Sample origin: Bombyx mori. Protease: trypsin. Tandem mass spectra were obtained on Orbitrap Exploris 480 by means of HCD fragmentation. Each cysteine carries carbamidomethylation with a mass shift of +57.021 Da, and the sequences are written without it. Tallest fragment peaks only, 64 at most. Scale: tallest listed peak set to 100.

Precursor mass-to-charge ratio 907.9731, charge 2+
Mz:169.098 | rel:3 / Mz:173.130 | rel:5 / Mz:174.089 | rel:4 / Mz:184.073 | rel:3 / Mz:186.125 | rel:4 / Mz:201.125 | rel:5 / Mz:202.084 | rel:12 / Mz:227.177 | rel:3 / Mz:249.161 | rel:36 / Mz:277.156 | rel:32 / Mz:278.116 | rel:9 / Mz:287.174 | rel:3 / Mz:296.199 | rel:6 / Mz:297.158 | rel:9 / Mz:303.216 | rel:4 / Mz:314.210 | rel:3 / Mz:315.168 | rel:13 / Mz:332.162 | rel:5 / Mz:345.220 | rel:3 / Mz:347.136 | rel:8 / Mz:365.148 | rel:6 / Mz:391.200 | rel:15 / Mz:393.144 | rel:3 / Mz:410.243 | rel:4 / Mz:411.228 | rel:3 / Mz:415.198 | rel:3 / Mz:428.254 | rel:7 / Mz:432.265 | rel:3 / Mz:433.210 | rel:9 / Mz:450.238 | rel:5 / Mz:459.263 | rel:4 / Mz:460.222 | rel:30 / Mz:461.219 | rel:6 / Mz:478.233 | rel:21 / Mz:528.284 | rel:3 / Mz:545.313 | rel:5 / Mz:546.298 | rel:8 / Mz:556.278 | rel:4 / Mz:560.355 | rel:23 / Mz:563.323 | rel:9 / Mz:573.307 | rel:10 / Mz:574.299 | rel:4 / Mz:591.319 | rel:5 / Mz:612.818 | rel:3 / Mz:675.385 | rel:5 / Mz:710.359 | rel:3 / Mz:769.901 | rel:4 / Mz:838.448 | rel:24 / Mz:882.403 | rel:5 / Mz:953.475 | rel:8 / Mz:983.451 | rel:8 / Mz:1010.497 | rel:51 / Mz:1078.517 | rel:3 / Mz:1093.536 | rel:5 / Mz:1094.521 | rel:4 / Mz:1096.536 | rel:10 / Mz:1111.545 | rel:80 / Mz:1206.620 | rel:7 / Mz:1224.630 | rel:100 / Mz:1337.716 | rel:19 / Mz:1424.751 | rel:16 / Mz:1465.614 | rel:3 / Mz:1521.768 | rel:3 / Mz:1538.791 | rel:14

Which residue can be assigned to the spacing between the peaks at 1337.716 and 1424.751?
The two peaks differ by 87.035; this matches serine (S), residue mass 87.032.

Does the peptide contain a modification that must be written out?
No modifications to list.

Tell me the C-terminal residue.
Lysine, K.

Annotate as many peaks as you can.
y2 +RK 303.216, y5 +SAV 560.355, y6 +D 675.385, y7 +Y 838.448, y8 +D 953.475, y9 +G 1010.497, y10 +T 1111.545, y10^2 556.278, y11 +L 1224.630, y11^2 612.818, y12 +I 1337.716, y13 +S 1424.751, y14 +N 1538.791, y14^2 769.901, b2 +LY 277.156, b3 +N 391.200, b4 +S 478.233, b5 +I 591.319, y10-H2O 1093.536, y10-NH3 1094.521, y11-H2O 1206.620, y14-NH3 1521.768, b4-H2O 460.222, b5-H2O 573.307, a2 249.161, a4 450.238, a5 563.323, internal SI-CO 173.130, internal NS-CO 174.089, internal NS-H2O 184.073, internal SI 201.125, internal NS 202.084, internal IL 227.177, internal YN 278.116, internal SIL-H2O 296.199, internal NSI-H2O 297.158, internal SIL 314.210, internal NSI 315.168, internal YNS-H2O 347.136, internal YNS 365.148, internal NSIL 428.254

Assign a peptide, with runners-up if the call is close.
LYNSILTGDYDSAVRK [0.99]